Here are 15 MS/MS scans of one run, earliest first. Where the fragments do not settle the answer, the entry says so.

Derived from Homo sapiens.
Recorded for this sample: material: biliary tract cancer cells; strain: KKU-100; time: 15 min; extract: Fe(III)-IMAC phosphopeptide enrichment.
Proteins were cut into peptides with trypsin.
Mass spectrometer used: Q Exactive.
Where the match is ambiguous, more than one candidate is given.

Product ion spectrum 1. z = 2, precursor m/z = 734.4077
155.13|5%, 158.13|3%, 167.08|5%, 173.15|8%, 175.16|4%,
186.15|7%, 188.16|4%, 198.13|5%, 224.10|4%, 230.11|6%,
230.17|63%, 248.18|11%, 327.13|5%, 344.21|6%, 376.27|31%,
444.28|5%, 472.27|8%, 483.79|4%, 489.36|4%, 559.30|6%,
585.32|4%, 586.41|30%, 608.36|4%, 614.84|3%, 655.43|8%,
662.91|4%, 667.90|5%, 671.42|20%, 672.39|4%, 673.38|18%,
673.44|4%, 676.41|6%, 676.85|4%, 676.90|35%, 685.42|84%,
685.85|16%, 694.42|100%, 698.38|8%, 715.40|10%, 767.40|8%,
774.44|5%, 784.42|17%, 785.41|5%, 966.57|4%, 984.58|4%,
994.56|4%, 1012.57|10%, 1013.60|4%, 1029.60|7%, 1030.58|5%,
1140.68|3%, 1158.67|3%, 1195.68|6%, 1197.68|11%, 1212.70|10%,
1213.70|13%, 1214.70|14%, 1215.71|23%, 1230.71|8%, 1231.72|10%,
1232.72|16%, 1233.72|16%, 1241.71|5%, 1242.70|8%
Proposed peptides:
1. [TMT6plex]-NQSRS[Phospho]PIK[TMT6plex], probability 99%
Peak identities:
230.17: intact tag
344.21: b1
376.27: y1
444.28: a2
472.27: b2
489.36: y2
559.30: b3
586.41: y3
655.43: y4-H3PO4
685.42: parent-H3PO4^2
698.38: b4-NH3
715.40: b4
784.42: b5-H3PO4
994.56: b7-H3PO4

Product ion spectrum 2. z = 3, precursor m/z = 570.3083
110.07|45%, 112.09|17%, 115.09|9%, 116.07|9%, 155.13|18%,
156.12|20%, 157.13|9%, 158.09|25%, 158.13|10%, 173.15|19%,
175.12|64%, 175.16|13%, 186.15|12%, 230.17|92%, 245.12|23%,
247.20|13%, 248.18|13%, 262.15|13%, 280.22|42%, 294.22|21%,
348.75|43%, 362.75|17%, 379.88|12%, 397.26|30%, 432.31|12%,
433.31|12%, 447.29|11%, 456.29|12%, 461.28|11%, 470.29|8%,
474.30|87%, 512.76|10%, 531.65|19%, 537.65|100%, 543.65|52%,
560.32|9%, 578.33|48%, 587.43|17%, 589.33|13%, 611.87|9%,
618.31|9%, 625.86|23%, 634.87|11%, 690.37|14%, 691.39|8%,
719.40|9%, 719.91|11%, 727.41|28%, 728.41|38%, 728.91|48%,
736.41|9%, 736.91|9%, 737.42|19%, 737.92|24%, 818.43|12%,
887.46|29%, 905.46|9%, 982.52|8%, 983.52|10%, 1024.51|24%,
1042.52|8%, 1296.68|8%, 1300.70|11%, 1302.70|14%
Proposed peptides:
1. [TMT6plex]-K[TMT6plex]HS[Phospho]QTDLVSR, probability 99%
Peak identities:
110.07: immonium H
112.09: immonium R-NH3
158.09: y1-NH3
175.12: y1
230.17: intact tag
245.12: y2-NH3
262.15: y2
294.22: b1^2
362.75: b2^2
397.26: b3-H3PO4^2
456.29: y4-H2O
461.28: b4-H3PO4^2
474.30: y4
512.76: y9-H3PO4^2
537.65: parent-H3PO4^3
587.43: b1
589.33: y5
618.31: b6^2
625.86: b7-H3PO4^2
690.37: y6
818.43: y7
887.46: y8-H3PO4
1024.51: y9-H3PO4

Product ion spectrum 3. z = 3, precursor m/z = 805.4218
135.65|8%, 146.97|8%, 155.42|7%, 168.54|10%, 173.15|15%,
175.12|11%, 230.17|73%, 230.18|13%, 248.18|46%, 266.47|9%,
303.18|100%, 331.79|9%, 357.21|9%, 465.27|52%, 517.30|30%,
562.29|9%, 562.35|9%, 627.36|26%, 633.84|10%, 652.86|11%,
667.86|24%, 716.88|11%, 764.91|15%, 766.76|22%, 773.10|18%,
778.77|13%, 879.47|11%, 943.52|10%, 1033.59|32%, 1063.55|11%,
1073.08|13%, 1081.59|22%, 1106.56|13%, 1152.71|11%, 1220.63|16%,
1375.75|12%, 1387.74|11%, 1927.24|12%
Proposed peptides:
1. [TMT6plex]-TK[TMT6plex]ETDSPST[Phospho]PGK[TMT6plex]DQR, probability 80%
2. [TMT6plex]-TK[TMT6plex]ETDS[Phospho]PSTPGK[TMT6plex]DQR, probability 5%
Peak identities for the leading candidate:
175.12: y1
230.17: intact tag
303.18: y2
465.27: y6^2
517.30: b5^2
627.36: internal PGK[TMT6plex]D
652.86: b8^2
1033.59: b5
1387.74: b9-H3PO4

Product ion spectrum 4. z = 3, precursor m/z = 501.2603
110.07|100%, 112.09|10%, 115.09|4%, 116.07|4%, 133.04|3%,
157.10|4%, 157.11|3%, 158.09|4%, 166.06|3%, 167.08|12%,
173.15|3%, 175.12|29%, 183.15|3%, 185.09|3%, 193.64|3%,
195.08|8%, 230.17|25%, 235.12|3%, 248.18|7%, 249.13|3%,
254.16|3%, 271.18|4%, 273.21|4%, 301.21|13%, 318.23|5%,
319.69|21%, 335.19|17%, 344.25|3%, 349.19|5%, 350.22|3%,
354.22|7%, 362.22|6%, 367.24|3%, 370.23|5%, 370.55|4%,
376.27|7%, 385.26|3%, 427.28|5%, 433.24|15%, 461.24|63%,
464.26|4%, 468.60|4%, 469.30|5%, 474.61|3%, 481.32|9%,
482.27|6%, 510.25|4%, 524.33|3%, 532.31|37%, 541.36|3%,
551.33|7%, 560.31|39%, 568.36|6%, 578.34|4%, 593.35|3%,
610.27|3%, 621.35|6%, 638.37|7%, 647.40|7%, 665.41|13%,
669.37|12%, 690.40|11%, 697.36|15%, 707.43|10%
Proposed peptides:
1. [TMT6plex]-AC[Carbamidomethyl]VHPS[Phospho]PLRR, probability 99%
Peak identities:
110.07: immonium H
112.09: immonium R-NH3
133.04: immonium C(cam)
157.11: y1-H2O
158.09: y1-NH3
175.12: y1
230.17: intact tag
235.12: internal HP
271.18: y4^2
273.21: a1
301.21: b1
349.19: b4^2
354.22: y6-H3PO4^2
367.24: internal PLR
427.28: y3-NH3
433.24: a2
461.24: b2
468.60: parent-H3PO4^3
524.33: y4-NH3
532.31: a3
541.36: y4
560.31: b3
669.37: a4
697.36: b4
707.43: y6-H3PO4

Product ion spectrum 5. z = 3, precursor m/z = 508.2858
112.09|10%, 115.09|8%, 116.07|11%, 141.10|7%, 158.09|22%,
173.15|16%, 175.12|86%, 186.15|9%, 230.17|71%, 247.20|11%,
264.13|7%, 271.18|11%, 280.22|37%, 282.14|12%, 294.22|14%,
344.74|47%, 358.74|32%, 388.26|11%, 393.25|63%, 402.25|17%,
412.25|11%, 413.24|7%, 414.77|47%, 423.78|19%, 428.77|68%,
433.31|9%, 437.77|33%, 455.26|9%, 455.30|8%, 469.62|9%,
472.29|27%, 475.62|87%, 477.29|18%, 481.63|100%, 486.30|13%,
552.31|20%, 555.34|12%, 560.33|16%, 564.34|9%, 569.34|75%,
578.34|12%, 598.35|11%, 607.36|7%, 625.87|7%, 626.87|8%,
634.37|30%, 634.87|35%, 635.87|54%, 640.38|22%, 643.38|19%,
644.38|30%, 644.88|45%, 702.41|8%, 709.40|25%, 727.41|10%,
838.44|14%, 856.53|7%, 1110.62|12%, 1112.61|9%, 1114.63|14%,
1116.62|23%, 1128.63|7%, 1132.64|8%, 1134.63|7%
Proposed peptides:
1. [TMT6plex]-K[TMT6plex]ES[Phospho]APPSLR, probability 99%
Peak identities:
112.09: immonium R-NH3
158.09: y1-NH3
175.12: y1
230.17: intact tag
264.13: internal PPS-H2O
271.18: y2-NH3
282.14: internal PPS
294.22: b1^2
358.74: b2^2
393.25: b3-H3PO4^2
428.77: b4-H3PO4^2
455.26: y4-NH3
472.29: y4
475.62: parent-H3PO4^3
477.29: b5-H3PO4^2
552.31: y5-NH3
569.34: y5
640.38: y6
709.40: y7-H3PO4
838.44: y8-H3PO4
856.53: b4-H3PO4

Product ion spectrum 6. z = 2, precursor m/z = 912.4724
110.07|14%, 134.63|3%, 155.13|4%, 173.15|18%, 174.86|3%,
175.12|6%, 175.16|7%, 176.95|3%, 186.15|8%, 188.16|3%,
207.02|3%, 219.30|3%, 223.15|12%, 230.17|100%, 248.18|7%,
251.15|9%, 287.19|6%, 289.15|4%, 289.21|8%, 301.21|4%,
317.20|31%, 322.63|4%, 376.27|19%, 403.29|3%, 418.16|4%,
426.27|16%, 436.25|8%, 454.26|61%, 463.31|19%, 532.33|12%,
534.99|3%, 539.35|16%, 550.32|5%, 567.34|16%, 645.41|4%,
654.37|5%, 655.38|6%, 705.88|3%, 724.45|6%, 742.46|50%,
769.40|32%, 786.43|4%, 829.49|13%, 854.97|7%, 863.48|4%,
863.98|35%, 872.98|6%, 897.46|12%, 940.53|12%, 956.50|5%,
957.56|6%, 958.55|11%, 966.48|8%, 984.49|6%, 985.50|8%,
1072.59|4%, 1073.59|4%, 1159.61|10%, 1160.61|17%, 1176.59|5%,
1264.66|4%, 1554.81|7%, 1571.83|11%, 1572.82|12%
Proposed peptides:
1. [TMT6plex]-SHISDQSPLS[Phospho]SK[TMT6plex], probability 98%
Peak identities:
110.07: immonium H
223.15: internal HI-CO
230.17: intact tag
251.15: internal HI
289.21: a1
317.20: b1
376.27: y1
418.16: internal SDQS
426.27: a2
436.25: b2-H2O
454.26: b2
463.31: y2
532.33: y3-H3PO4
539.35: a3
567.34: b3
645.41: y4-H3PO4
654.37: b4
742.46: y5-H3PO4
769.40: b5
829.49: y6-H3PO4
863.48: parent-H3PO4^2
897.46: b6
956.50: a7
957.56: y7-H3PO4
966.48: b7-H2O
984.49: b7
1159.61: y9-H3PO4

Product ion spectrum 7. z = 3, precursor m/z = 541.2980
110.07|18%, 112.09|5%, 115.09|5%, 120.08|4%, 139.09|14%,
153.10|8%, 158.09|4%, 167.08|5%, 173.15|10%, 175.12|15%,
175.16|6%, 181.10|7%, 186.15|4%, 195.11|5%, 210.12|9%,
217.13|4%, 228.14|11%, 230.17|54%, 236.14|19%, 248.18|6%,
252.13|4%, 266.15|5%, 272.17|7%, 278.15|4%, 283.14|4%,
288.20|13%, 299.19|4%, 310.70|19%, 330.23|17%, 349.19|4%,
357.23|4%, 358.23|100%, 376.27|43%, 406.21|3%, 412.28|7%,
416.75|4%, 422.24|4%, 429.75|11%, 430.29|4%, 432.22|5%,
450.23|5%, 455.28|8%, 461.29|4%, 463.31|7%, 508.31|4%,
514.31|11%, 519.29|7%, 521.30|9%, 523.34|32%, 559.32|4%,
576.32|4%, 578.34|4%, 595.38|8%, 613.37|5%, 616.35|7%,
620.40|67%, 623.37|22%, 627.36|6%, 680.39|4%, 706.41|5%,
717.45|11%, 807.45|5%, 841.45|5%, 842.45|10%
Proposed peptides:
1. [TMT6plex]-QPPATT[Phospho]PPFK[TMT6plex], probability 70%
2. [TMT6plex]-QPPAT[Phospho]TPPFK[TMT6plex], probability 25%
Peak identities for the leading candidate:
120.08: immonium F
195.11: internal PP
230.17: intact tag
266.15: internal PPA
310.70: y3^2
330.23: a1
358.23: b1
376.27: y1
455.28: b2
523.34: y2
595.38: a4
620.40: y3
623.37: b4
706.41: b5-H2O
717.45: y4
807.45: b6-H3PO4

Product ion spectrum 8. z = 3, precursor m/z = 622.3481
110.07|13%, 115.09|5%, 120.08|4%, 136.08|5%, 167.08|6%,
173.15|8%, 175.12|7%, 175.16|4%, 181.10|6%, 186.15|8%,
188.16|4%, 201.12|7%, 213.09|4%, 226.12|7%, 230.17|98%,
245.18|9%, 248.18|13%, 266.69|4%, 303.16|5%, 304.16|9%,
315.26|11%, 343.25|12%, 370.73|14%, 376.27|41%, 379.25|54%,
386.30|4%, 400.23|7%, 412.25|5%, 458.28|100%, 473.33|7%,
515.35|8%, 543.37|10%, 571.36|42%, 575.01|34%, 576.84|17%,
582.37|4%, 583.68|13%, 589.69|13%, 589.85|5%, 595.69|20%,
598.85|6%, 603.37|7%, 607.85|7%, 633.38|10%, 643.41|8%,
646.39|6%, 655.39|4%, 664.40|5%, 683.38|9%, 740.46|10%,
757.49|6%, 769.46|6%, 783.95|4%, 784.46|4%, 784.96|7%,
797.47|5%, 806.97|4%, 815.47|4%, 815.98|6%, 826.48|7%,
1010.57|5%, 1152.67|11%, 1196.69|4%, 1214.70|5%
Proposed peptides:
1. [TMT6plex]-LDIPTGTT[Phospho]PQRK[TMT6plex], probability 75%
2. [TMT6plex]-LDIPTGT[Phospho]TPQRK[TMT6plex], probability 25%
Peak identities for the leading candidate:
226.12: internal PQ
230.17: intact tag
266.69: y2^2
315.26: a1
343.25: b1
370.73: y4-NH3^2
376.27: y1
379.25: y4^2
458.28: b2
515.35: y2-NH3
543.37: a3
571.36: b3
589.69: parent-H3PO4^3
598.85: y9-H3PO4^2
643.41: y3-NH3
655.39: y10-H3PO4^2
740.46: y4-NH3
757.49: y4
769.46: b5
826.48: b6
1010.57: b8-H3PO4
1196.69: y9-H3PO4

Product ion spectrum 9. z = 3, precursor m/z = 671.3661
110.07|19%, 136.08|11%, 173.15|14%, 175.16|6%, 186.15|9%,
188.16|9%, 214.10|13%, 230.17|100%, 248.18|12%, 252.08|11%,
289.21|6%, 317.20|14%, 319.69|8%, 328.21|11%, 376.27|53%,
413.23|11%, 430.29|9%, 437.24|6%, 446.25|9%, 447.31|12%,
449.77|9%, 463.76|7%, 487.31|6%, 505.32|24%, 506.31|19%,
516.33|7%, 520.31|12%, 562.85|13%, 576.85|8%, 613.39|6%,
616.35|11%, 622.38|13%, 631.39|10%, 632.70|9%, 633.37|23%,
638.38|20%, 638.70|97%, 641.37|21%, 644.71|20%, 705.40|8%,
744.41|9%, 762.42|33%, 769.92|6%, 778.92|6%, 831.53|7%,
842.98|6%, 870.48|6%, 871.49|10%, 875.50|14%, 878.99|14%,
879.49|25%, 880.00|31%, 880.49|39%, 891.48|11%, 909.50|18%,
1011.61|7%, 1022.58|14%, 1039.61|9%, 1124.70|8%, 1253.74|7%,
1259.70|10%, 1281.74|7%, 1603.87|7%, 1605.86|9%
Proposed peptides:
1. [TMT6plex]-SLS[Phospho]RPSSLIEQEK[TMT6plex], probability 95%
Peak identities:
230.17: intact tag
289.21: a1
317.20: b1
328.21: b4-H3PO4^2
376.27: y1
430.29: b2
463.76: b7-H3PO4^2
487.31: y2-H2O
505.32: y2
520.31: b8-H3PO4^2
576.85: b9-H3PO4^2
616.35: y3-NH3
633.37: y3
638.70: parent-H3PO4^3
641.37: b10-H3PO4^2
705.40: b11-H3PO4^2
744.41: y4-H2O
762.42: y4
769.92: b12-H3PO4^2
875.50: y5
1039.61: b8-H3PO4
1259.70: y9
1281.74: b10-H3PO4

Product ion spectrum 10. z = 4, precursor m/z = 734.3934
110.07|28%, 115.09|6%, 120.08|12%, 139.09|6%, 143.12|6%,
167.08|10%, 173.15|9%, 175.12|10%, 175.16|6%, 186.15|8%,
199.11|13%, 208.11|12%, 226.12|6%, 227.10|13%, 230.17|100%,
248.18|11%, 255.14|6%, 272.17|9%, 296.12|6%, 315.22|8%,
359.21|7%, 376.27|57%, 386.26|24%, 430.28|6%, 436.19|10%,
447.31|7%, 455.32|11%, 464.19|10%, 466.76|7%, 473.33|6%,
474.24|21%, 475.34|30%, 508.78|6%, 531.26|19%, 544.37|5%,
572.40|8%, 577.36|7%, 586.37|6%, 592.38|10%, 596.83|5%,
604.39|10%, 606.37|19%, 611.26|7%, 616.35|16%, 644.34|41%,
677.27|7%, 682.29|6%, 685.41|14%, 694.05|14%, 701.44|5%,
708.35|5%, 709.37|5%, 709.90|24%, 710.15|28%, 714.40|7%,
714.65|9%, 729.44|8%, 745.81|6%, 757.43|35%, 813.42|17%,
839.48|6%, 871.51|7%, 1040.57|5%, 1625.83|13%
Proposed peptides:
1. [TMT6plex]-EDGLLPK[TMT6plex]PLSS[Phospho]GGEEEEK[TMT6plex]PR, probability 50%
2. [TMT6plex]-EDGLLPK[TMT6plex]PLS[Phospho]SGGEEEEK[TMT6plex]PR, probability 50%
Peak identities for the leading candidate:
175.12: y1
230.17: intact tag
255.14: y2-NH3
272.17: y2
315.22: y3^2
359.21: b1
474.24: b2
508.78: y6^2
531.26: b3
606.37: b7^2
616.35: a4
644.34: b4
708.35: y11-H3PO4^2
709.90: parent-H3PO4^4
710.15: parent-H3PO4^4 13C
729.44: a5
757.43: b5
813.42: y13-H3PO4^2
1040.57: y15-H3PO4^2
1625.83: y13-H3PO4

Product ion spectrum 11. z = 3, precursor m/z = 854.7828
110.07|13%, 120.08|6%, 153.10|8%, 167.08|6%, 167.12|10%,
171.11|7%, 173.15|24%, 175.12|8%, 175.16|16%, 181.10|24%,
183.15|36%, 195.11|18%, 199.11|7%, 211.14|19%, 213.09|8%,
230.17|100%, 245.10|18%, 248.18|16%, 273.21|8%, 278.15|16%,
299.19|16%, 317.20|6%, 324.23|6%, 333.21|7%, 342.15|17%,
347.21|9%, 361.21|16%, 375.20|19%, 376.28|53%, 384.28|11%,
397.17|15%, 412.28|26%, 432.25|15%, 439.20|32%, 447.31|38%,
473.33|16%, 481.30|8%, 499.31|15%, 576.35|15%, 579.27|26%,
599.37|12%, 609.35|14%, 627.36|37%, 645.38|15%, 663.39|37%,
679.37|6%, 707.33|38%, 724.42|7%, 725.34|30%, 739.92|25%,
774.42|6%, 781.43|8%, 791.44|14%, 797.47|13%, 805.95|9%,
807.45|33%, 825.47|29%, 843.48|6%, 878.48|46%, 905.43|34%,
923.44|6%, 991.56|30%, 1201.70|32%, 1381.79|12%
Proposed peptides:
1. [TMT6plex]-S[Phospho]LSQPTPPPM[Oxidation]PILSQSEAK[TMT6plex], probability 98%
Peak identities:
167.12: internal PP-CO
171.11: internal PT-CO
181.10: internal PT-H2O
183.15: internal PI-CO
195.11: internal PP
199.11: internal PT
211.14: internal PI
230.17: intact tag
245.10: internal PM[Oxidation]
324.23: internal PIL
342.15: internal PPM[Oxidation]
376.28: y1
397.17: b1
412.28: b2-H3PO4
439.20: internal PPPM[Oxidation]
447.31: y2
499.31: b3-H3PO4
576.35: y3
579.27: b3-H2O
627.36: b4-H3PO4
645.38: y4-H2O
663.39: y4
707.33: b4-H2O
724.42: b5-H3PO4
725.34: b4
774.42: y5-NH3
791.44: y5
825.47: b6-H3PO4
878.48: y6
905.43: b6-H2O
923.44: b6
991.56: y7
1201.70: y9
1381.79: y11-CH4SO

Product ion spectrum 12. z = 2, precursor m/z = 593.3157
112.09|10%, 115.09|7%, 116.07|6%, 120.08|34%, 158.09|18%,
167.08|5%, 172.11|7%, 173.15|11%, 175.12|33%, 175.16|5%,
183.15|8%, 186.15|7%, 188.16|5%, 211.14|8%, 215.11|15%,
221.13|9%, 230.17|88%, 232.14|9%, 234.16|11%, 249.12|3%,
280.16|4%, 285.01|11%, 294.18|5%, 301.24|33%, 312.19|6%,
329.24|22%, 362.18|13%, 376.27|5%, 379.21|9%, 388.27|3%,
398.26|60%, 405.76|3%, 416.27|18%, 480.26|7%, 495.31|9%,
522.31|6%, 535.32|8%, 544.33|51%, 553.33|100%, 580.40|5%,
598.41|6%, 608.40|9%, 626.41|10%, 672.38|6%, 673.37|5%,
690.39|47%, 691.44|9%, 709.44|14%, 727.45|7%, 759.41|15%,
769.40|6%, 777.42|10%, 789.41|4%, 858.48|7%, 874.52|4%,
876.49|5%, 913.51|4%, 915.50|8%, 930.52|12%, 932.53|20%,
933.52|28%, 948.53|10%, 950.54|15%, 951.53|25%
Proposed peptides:
1. [TMT6plex]-VS[Phospho]PLTFGR, probability 99%
Peak identities:
112.09: immonium R-NH3
120.08: immonium F
158.09: y1-NH3
175.12: y1
183.15: internal PL-CO
211.14: internal PL
215.11: y2-NH3
221.13: internal TF-CO
230.17: intact tag
232.14: y2
249.12: internal TF
294.18: internal PLT-H2O
301.24: a1
312.19: internal PLT
329.24: b1
362.18: y3-NH3
379.21: y3
398.26: b2-H3PO4
480.26: y4
495.31: b3-H3PO4
544.33: parent-H3PO4^2
608.40: b4-H3PO4
672.38: y6-H2O
673.37: y6-NH3
690.39: y6
709.44: b5-H3PO4
759.41: y7-H3PO4
789.41: b5-H2O

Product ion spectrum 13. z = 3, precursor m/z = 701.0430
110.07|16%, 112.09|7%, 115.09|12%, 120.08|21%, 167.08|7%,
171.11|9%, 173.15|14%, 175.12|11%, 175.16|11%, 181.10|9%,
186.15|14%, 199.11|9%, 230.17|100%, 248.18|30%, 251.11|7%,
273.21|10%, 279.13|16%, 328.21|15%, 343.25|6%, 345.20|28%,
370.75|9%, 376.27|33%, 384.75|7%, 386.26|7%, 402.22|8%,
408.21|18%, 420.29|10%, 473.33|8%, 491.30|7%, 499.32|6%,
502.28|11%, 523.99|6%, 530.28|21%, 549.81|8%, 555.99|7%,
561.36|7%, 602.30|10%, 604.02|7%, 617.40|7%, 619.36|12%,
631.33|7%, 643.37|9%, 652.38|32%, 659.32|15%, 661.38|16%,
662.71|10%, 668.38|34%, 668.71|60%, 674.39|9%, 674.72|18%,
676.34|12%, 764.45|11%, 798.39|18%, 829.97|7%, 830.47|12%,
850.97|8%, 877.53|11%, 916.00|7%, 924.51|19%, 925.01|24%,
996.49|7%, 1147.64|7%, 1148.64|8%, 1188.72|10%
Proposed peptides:
1. [TMT6plex]-DGQERPTILK[TMT6plex]S[Phospho]TAF, probability 55%
2. [TMT6plex]-DGQERPTILK[TMT6plex]ST[Phospho]AF, probability 45%
Peak identities for the leading candidate:
112.09: immonium R-NH3
120.08: immonium F
230.17: intact tag
345.20: b1
402.22: b2
408.21: b5^2
502.28: a3
530.28: b3
631.33: a4
659.32: b4
668.38: parent-H3PO4^3
668.71: parent-H3PO4^3 13C
764.45: y5-H3PO4
798.39: b5-NH3
829.97: y13-H3PO4^2
830.47: y13-H3PO4^2 13C
877.53: y6-H3PO4
996.49: b7-NH3
1188.72: y9-H3PO4

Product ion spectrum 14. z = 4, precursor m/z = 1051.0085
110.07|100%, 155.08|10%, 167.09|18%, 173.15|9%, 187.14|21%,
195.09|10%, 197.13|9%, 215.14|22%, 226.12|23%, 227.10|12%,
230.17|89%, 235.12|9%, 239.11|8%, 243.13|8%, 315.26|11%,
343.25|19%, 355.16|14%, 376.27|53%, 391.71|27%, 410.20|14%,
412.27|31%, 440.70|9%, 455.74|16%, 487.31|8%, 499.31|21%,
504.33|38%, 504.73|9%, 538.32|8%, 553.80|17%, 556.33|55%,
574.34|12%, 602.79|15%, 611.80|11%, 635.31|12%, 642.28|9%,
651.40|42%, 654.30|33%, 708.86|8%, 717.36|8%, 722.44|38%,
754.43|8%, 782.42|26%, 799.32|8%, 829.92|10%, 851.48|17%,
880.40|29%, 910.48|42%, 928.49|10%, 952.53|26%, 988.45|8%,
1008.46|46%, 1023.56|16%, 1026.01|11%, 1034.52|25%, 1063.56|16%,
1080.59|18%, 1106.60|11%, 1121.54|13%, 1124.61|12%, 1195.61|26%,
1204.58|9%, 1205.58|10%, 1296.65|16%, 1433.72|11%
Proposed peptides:
1. [TMT6plex]-LS[Phospho]SGPEQITLEASSTEGHPGAPSPQHTDQTEAFQK[TMT6plex], probability 85%
2. [TMT6plex]-LSS[Phospho]GPEQITLEASSTEGHPGAPSPQHTDQTEAFQK[TMT6plex], probability 15%
Peak identities for the leading candidate:
110.07: immonium H
155.08: internal GP
167.09: internal GH-CO
187.14: internal IT-CO
195.09: internal GH
197.13: internal IT-H2O
215.14: internal IT
226.12: internal PQ
227.10: internal PE
230.17: intact tag
235.12: internal HP
239.11: internal HT
243.13: internal LE
315.26: a1
343.25: b1
355.16: internal PEQ
376.27: y1
410.20: internal PSPQ
412.27: b2-H3PO4
487.31: y2-NH3
499.31: b3-H3PO4
504.33: y2
556.33: b4-H3PO4
651.40: y3
654.30: b4
717.36: y10^2
722.44: y4
782.42: b6-H3PO4
829.92: y12^2
851.48: y5
880.40: b6
910.48: b7-H3PO4
952.53: y6
1008.46: b7
1023.56: b8-H3PO4
1026.01: y17-NH3^2
1034.52: y17^2
1063.56: y7-NH3
1080.59: y7
1121.54: b8
1124.61: b9-H3PO4
1195.61: y8
1204.58: b9-H2O
1205.58: b9-H2O 13C
1296.65: y9
1433.72: y10

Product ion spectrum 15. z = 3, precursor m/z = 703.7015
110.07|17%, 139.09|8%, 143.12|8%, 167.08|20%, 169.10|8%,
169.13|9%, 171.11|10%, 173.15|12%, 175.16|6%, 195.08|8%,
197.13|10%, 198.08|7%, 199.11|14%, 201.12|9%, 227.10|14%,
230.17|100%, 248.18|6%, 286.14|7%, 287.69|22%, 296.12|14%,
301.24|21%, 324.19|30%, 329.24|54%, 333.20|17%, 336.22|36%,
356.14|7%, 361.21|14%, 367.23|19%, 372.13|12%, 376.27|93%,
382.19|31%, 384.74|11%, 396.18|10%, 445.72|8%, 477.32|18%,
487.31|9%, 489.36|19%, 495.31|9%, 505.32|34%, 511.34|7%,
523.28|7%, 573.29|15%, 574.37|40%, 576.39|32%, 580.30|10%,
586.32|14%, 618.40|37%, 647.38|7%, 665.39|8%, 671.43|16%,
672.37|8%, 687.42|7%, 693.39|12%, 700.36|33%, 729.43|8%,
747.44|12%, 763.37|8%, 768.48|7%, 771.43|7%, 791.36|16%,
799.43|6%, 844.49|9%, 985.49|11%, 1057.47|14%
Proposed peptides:
1. [TMT6plex]-HSS[Phospho]GIVADLSEQSLK[TMT6plex], probability 60%
2. [TMT6plex]-HS[Phospho]SGIVADLSEQSLK[TMT6plex], probability 35%
Peak identities for the leading candidate:
110.07: immonium H
230.17: intact tag
286.14: internal VAD
367.23: b1
376.27: y1
396.18: b5^2
445.72: b6^2
489.36: y2
523.28: b3-H3PO4
576.39: y3
580.30: b4-H3PO4
687.42: y4-NH3
693.39: b5-H3PO4
763.37: a5
791.36: b5